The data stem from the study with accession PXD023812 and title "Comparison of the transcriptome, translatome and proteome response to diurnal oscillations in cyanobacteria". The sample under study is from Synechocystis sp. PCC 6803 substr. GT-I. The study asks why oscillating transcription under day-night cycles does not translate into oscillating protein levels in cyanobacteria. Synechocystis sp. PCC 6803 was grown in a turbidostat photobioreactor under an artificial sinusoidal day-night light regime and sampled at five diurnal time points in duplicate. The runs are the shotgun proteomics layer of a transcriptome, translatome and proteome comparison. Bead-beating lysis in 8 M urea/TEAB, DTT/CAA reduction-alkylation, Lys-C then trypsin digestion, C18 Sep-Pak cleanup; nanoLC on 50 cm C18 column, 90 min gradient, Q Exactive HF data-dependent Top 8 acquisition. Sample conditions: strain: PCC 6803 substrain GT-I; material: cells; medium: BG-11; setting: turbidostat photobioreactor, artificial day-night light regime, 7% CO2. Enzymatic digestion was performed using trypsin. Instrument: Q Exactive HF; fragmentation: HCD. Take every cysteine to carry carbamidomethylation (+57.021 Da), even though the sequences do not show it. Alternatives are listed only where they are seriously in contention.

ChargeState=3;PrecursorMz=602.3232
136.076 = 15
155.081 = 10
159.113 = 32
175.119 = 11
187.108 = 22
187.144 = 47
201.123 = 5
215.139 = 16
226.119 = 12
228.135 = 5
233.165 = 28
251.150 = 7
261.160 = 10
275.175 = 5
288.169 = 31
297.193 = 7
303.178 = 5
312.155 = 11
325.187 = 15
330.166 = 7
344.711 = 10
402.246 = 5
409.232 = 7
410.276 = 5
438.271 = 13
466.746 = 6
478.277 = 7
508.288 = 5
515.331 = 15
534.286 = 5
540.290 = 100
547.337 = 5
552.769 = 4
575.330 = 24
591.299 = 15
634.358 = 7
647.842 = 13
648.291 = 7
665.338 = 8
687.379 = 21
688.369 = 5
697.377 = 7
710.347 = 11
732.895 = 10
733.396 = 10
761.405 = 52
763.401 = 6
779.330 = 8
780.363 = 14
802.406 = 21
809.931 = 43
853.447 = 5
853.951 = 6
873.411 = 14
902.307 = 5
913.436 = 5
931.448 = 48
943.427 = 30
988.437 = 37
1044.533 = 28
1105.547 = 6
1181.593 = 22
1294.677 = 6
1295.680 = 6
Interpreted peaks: 175.119 = y1 +R | 303.178 = y2 +Q | 402.246 = y3 +V | 515.331 = y4 +L | 687.379 = y6 +GD | 802.406 = y7 +D | 931.448 = y8 +E | 1044.533 = y9 +I | 1181.593 = y10 +H | 591.299 = y10++ | 1294.677 = y11 +L | 647.842 = y11++ | 697.377 = y12++ +V | 732.895 = y13++ +A | 761.405 = y14++ +G | 809.931 = y15++ +P | 540.290 = y15+++ | 853.447 = y16++ +S | 187.108 = b2 +VS | 913.436 = y8-H2O | 688.369 = y12-H2O++ | 159.113 = a2 | 226.119 = int PGA | 228.135 = int GAV | 325.187 = int PGAV | 438.271 = int PGAVL | 575.330 = int PGAVLH | 733.396 = y13++ 13C | 853.951 = y16++ 13C | 1295.680 = y11 13C
Interpretation: VSPGAVLHIEDGDLVQR
Est. probability: 99%
Modified residues: none
Calculated mass: 1803.9479 Da
Precursor mass error: -0.1 ppm
Matched intensity: 59%
Cleavages seen: 15 of 16
Species: Synechocystis sp.
Order not fixed by the main ion series: G12-D13